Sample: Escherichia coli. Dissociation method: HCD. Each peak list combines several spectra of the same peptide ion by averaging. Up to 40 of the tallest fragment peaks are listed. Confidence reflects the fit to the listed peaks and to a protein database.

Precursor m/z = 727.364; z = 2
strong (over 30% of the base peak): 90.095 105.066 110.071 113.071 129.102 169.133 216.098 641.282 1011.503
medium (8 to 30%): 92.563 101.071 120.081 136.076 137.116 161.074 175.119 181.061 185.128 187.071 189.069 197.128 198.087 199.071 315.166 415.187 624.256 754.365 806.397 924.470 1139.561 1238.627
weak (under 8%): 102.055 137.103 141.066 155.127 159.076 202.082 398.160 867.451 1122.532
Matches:
  SQVQSGILPEHCR	very high, 99%
Calculated mass: 1452.7143 Da | Cleavages seen: 9 of 12
Assignments: 101.071 = imm(Q) | 102.055 = imm(E) | 110.071 = imm(H) | 175.119 = y1 | 198.087 = b2-H2O | 199.071 = b2-NH3 | 216.098 = b2 | 315.166 = b3 | 398.160 = y3-NH3 | 415.187 = y3 | 624.256 = y5-NH3 | 641.282 = y5 | 754.365 = y6 | 867.451 = y7 | 924.470 = y8 | 1011.503 = y9 | 1122.532 = y10-NH3 | 1139.561 = y10 | 1238.627 = y11